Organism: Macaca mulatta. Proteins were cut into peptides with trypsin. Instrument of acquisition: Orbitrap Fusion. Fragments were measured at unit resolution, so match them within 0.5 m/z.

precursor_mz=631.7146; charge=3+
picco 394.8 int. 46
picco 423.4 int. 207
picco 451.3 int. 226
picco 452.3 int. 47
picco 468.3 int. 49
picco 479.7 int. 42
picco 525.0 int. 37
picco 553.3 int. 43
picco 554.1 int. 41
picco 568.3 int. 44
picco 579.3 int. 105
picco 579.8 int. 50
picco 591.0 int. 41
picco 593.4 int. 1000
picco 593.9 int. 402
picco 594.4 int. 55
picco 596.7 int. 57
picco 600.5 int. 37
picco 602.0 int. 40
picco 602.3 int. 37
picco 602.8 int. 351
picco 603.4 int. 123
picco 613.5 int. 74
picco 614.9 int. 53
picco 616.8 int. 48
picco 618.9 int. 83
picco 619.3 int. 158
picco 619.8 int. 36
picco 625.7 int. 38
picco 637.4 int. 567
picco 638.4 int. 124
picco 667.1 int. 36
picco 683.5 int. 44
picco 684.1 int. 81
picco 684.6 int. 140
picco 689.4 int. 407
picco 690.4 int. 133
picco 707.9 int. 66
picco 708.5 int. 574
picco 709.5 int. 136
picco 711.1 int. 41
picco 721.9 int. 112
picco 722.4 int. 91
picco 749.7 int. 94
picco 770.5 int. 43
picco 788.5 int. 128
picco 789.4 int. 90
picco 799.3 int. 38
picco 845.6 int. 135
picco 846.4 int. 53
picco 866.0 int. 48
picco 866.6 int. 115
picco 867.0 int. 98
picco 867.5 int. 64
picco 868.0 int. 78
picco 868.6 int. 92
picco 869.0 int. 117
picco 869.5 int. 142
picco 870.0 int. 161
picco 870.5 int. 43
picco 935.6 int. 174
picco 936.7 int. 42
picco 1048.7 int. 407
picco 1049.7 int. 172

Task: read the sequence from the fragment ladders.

The precursor appears at m/z 631.7146 with charge 3+; its neutral mass is 1892.122 Da.

y series, read from the C-terminus, starting from water plus a proton (19.018):
y1 451.3: +432.3 = K(+304.21)
y2 637.4: +186.1 = W
y3 708.5: +71.1 = A
y4 845.6: +137.1 = H
Gap from the last y ion to MH+: 1047.5 = a gap that this step does not resolve

Series: b; read from: N-terminus; start: a proton (1.007):
b ion 689.4: +688.4 = a gap that this step does not resolve
b ion 788.5: +99.1 = V
b ion 935.6: +147.1 = F
b ion 1048.7: +113.1 = L/I

Combined: <688.4>VFLHAWK[+304.2071]. These steps give only the mass of each gap. Leu and Ile weigh the same, so both are written L.

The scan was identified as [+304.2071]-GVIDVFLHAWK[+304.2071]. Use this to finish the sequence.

[+304.2071]-GVID weighs 688.408, for the gap of 688.4.
The whole peptide comes to 1892.117 Da, against 1892.122 measured.

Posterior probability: 0.99
Peak labels:
394.8 b5++
423.4 y4++
451.3 y1+
452.3 y1+ isotope
468.3 b6++
479.7 y5++
525.0 b7++
553.3 y6++
593.4 b8++
602.8 y7++
637.4 y2+
638.4 y2+ isotope
689.4 b4+
690.4 b4+ isotope
708.5 y3+
709.5 y3+ isotope
721.9 b10++
770.5 b5-H2O+
788.5 b5+
845.6 y4+
846.4 y4+ isotope
935.6 b6+
936.7 b6+ isotope
1048.7 b7+
1049.7 b7+ isotope